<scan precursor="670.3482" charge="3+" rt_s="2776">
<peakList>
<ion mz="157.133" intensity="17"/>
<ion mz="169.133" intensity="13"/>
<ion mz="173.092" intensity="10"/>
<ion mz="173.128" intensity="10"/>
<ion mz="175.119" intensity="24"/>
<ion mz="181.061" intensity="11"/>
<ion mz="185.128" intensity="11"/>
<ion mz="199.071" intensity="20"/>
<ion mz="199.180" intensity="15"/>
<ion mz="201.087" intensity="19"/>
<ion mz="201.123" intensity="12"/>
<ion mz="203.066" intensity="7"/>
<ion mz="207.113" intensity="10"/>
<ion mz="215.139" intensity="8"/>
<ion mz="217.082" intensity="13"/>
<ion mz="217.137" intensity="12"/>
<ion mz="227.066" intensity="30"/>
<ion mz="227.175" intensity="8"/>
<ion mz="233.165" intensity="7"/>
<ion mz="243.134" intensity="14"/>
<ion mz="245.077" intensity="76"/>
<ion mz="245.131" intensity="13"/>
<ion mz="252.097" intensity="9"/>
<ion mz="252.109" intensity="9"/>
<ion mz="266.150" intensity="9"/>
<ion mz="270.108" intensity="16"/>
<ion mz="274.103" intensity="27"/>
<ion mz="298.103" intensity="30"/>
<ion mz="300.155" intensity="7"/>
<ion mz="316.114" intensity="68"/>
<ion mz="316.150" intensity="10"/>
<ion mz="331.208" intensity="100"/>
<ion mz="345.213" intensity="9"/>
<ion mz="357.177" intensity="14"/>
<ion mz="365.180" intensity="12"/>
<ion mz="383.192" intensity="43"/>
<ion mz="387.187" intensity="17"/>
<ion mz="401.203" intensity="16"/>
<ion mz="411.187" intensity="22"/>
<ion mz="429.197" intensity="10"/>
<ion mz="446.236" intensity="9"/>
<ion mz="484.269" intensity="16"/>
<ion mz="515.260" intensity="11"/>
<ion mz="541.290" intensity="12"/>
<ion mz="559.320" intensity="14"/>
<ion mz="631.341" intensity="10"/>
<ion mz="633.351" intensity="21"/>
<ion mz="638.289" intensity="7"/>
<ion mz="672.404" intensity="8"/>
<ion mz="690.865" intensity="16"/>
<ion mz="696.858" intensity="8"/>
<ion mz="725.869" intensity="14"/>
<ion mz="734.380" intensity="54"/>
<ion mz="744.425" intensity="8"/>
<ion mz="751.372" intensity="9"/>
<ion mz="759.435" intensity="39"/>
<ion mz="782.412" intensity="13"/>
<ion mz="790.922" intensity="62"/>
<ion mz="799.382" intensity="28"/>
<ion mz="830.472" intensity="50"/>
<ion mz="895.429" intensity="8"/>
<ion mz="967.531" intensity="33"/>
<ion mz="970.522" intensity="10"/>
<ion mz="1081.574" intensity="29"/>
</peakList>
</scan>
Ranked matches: {"EDAIISDALNHASIIDGVR": "99%"}
Modified residues: none
Monoisotopic mass: 2008.0225 Da
Precursor error: +0.1 ppm
Explained intensity: 71%
Cleavages seen: 15 of 18
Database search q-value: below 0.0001
From protein: 2-amino-3-ketobutyrate coenzyme A ligase (kbl, B6ESA3)
Residues: 126-144
Observed mass: 2008.023 Da
Ion assignments:
- 175.119: y1+ +R
- 331.208: y3+ +GV
- 446.236: y4+ +D
- 559.320: y5+ +I
- 672.404: y6+ +I
- 759.435: y7+ +S
- 830.472: y8+ +A
- 967.531: y9+ +H
- 484.269: y9++
- 1081.574: y10+ +N
- 541.290: y10++
- 633.351: y12++ +AL
- 690.865: y13++ +D
- 734.380: y14++ +S
- 790.922: y15++ +I
- 245.077: b2+ +ED
- 316.114: b3+ +A
- 429.197: b4+ +I
- 227.066: b2-H2O+
- 298.103: b3-H2O+
- 411.187: b4-H2O+
- 217.082: a2+
- 401.203: a4+
- 157.133: internal AI-CO
- 173.128: internal IS-CO
- 185.128: internal AI
- 199.180: internal II-CO
- 201.123: internal IS
- 203.066: internal SD
- 227.175: internal II
- 252.109: internal NH
- 274.103: internal SDA
- 300.155: internal DAI
- 316.150: internal ISD
- 387.187: internal ISDA

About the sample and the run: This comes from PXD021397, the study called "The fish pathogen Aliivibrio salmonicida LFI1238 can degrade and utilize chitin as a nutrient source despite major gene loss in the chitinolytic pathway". The sample comes from Aliivibrio salmonicida LFI1238. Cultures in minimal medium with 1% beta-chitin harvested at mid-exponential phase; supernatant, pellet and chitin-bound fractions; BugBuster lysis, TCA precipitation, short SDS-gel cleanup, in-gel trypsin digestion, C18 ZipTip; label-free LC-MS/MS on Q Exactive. Sample details: strain: LFI1238; medium: minimal medium with 1% beta-chitin as sole carbon source; time: mid-exponential phase. Cleavage enzyme: trypsin. The spectra come from Q Exactive, and fragmentation was by HCD.